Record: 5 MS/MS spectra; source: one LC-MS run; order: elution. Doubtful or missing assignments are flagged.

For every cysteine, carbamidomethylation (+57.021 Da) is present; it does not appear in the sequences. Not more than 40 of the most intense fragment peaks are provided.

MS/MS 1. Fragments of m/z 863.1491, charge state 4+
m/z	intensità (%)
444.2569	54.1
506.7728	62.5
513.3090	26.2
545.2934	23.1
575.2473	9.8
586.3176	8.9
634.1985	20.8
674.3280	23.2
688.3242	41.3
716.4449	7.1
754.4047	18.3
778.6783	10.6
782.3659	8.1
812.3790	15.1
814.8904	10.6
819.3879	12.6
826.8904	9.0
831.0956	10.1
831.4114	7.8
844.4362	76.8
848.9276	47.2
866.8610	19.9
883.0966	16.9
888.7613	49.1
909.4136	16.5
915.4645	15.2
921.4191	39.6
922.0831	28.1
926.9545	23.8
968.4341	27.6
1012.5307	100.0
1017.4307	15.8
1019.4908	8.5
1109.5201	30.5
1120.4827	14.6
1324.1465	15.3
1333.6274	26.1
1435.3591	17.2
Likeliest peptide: EYIPGQPPLSQSSDSS(+79.97)PTRNSEPAGLETPEAK 70%; EYIPGQPPLSQSSDS(+79.97)SPTRNSEPAGLETPEAK 15%; none of these 15%
What each peak is (top candidate): 506.7728 [y10++] | 545.2934 [y5+] | 674.3280 [y6+] | 688.3242 [b6+] | 844.4362 [y8+] | 848.9276 [y16++] | 915.4645 [y9+] | 921.4191 [y26+++] | 926.9545 [y18-H3PO4++] | 1012.5307 [y10+] | 1120.4827 [y21++]

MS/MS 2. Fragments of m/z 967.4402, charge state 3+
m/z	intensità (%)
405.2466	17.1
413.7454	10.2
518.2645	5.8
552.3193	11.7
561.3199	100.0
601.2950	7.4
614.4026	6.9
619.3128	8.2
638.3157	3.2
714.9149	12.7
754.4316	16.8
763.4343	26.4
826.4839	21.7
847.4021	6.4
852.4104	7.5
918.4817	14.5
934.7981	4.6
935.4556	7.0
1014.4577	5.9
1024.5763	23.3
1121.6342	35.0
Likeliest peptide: unknown

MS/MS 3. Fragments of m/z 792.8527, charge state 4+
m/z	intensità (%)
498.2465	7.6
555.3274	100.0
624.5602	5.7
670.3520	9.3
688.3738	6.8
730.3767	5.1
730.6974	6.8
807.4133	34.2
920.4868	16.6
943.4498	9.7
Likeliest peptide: SCDEPLT(+79.97)PPPHS(+79.97)PTSMLQLIHDPVSPR 20%; S(+79.97)CDEPLTPPPHS(+79.97)PTSMLQLIHDPVSPR 10%; SCDEPLTPPPHS(+79.97)PTS(+79.97)MLQLIHDPVSPR 5%; SCDEPLT(+79.97)PPPHSPTS(+79.97)MLQLIHDPVSPR 5%; none of these 60%
What each peak is (top candidate): 555.3274 [y5+] | 670.3520 [y6+] | 807.4133 [y7+] | 920.4868 [y8+]

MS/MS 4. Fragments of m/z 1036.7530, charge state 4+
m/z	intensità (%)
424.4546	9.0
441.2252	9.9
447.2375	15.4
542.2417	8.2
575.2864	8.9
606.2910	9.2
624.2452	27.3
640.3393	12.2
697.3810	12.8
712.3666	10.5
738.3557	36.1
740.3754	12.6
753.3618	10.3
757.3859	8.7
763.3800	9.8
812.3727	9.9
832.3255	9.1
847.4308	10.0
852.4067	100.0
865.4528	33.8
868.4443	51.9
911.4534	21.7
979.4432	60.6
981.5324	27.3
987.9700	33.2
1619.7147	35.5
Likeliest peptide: none found

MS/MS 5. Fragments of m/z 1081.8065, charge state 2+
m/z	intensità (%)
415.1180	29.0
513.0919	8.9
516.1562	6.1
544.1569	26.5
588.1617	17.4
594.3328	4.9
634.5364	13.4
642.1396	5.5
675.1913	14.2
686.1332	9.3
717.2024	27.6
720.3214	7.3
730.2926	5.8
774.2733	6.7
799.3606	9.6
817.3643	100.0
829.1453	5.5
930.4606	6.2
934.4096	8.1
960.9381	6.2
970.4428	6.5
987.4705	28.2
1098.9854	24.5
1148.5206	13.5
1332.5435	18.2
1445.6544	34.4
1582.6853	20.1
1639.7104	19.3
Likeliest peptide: unidentified

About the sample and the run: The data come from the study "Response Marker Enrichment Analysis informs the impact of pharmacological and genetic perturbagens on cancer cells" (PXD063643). The sample analysed here came from Homo sapiens. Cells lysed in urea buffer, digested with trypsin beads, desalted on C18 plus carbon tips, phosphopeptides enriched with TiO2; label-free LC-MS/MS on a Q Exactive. Protease for the digest: trypsin. The measurements were made on Q Exactive.